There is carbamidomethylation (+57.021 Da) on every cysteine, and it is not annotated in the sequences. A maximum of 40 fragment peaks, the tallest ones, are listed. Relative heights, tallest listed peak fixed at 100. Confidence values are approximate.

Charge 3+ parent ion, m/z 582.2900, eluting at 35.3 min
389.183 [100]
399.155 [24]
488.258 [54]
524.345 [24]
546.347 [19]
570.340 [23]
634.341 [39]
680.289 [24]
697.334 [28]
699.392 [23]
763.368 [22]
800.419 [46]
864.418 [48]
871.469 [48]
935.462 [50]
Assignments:
* 634.341 = y5
* 763.368 = y6
* 864.418 = y7
* 935.462 = y8
* 570.340 = y5-CH4SO
* 871.469 = y8-CH4SO
* 680.289 = b7-NH3
* 389.183 = int(M[Oxidation]LQ)
Possible identities:
- NAGPEDLIATEAM[Oxidation]LQR	probable, 90%
Modified residues: oxidation on M13 | Calculated monoisotopic mass: 1743.8461 Da | Matched intensity: 62% | Bonds covered: 4 of 15 | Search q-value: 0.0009 | Precursor neutral mass: 1743.848 Da | Stretches of unproven order: N1-I8, A12-R16

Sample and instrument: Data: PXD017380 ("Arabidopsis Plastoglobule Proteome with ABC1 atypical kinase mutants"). organism=Arabidopsis thaliana. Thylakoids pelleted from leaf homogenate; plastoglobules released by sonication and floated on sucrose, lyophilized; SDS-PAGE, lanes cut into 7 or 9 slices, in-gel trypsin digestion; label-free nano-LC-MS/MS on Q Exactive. Sample details: strain: Col-0; time: 2.5 weeks growth; medium: soil, 16 hour photoperiod. Proteolytic enzyme: trypsin. The data come from Q Exactive.